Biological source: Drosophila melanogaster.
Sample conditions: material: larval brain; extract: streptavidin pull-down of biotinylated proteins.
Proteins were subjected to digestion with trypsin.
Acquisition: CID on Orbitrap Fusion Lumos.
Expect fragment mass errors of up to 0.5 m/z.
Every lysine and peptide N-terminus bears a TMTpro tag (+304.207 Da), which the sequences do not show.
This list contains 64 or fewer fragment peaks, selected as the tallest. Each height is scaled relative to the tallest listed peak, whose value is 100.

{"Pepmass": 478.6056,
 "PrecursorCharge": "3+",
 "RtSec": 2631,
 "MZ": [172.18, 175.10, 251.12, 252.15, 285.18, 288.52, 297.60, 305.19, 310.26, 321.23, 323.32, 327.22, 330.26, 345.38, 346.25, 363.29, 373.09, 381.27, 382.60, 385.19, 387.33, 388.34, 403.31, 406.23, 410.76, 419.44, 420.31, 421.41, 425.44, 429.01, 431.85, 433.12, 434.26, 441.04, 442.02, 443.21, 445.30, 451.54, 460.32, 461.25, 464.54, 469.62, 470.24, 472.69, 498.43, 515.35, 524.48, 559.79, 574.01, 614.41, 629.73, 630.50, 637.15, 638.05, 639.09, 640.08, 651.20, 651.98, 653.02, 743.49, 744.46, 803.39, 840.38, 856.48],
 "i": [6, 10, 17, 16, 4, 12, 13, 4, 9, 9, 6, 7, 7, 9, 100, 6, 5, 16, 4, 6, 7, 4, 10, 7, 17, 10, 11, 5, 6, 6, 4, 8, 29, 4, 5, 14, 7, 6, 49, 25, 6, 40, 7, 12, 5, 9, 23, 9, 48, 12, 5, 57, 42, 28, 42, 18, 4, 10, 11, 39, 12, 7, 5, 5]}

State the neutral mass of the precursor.
Take the m/z, subtract 1.00728, multiply what remains by 3, and you get 1432.795 Da.

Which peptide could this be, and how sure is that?
RDDEVQVIR [0.99]

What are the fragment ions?
175.10,y1
346.25,b3^2
387.33,y3
410.76,b4^2
460.32,b5^2
472.69,p-H2O^3
515.35,y4
524.48,b6^2
574.01,b7^2
614.41,y5
630.50,b8^2
743.49,y6
744.46,y6 13C

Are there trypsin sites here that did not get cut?
Total missed: 1 (after R1).

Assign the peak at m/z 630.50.
That's b8^2 at m/z 630.50, in other words the first 8 residues (RDDEVQVI), charge 2+.